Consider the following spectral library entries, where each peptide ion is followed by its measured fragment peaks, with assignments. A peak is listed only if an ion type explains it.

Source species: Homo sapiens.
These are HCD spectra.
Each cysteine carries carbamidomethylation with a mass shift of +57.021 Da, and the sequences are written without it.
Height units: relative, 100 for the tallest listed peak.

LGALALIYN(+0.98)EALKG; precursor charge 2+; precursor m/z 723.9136
157.134 11 = int AL-CO
171.113 48 = b2
185.129 22 = int AL
204.134 25 = y2
242.150 100 = b3
298.214 10 = int LAL
313.187 56 = int GALA
316.114 10 = int N(+0.98)EA
317.218 9 = y3
327.239 25 = a4
355.234 13 = b4
388.254 9 = y4
398.275 18 = a5
426.270 39 = b5
429.198 7 = int N(+0.98)EAL
479.178 13 = int YN(+0.98)EA
511.359 7 = a6
517.301 10 = y5
539.354 15 = b6
632.323 13 = y6
795.388 35 = y7
908.472 39 = y8
1021.558 38 = y9
1092.592 33 = y10
1205.670 7 = y11
Probability: 99%

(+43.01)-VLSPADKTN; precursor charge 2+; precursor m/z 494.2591
70.066 30 = immonium P
72.082 29 = immonium V
84.082 12 = immonium K-NH3
86.097 86 = immonium L/I
115.087 69 = a1
133.061 9 = y1
141.102 5 = int PA-CO
143.082 100 = b1
157.097 10 = int SP-CO
169.097 8 = int PA
173.129 9 = int LS-CO
185.091 8 = int SP
201.123 7 = int LS
228.171 5 = a2
244.129 19 = int DK
256.165 55 = b2
284.123 19 = int PAD
314.652 6 = y6-NH3²⁺
315.164 5 = int ADK
323.164 35 = y6²⁺
362.203 8 = y3
371.156 10 = int SPAD
412.219 21 = int PADK
513.267 11 = int PADKT
548.267 11 = y5
628.294 5 = y6-NH3
645.320 24 = y6
732.351 7 = y7
Probability: 99%